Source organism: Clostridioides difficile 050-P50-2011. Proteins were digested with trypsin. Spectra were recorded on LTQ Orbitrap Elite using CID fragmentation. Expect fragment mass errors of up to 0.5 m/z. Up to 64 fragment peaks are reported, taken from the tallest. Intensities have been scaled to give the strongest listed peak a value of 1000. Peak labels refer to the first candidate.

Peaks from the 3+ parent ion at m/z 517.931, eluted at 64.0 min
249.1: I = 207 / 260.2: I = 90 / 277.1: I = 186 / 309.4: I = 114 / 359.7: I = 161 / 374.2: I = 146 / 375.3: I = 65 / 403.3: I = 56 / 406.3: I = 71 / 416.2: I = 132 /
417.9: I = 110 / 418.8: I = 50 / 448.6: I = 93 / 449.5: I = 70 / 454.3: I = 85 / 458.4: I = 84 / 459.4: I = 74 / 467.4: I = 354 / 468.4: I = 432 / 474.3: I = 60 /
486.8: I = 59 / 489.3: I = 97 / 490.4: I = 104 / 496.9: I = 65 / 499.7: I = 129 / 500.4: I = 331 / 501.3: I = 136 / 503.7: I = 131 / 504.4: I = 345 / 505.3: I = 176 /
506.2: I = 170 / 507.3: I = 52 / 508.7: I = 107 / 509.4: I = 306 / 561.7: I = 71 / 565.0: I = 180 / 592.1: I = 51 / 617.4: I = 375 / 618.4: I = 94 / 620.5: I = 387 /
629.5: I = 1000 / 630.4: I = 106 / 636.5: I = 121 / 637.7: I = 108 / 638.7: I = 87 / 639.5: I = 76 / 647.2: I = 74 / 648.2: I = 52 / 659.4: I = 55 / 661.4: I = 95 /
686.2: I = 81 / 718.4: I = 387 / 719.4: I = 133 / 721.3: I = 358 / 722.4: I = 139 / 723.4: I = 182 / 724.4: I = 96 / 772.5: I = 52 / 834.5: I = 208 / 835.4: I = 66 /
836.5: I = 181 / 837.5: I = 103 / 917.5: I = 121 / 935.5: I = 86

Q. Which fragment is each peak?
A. 260.2 (y2), 504.4 (y4), 617.4 (y5), 309.4 (y5^2), 718.4 (y6), 359.7 (y6^2), 416.2 (y7^2), 277.1 (b2), 406.3 (b3), 721.3 (b6), 834.5 (b7), 417.9 (b7^2), 935.5 (b8), 468.4 (b8^2), 249.1 (a2), 618.4 (y5+i), 719.4 (y6+i), 722.4 (b6+i), 835.4 (b7+i)

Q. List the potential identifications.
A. YLEGEELTIDELK, 99%

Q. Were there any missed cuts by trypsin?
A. No site was missed.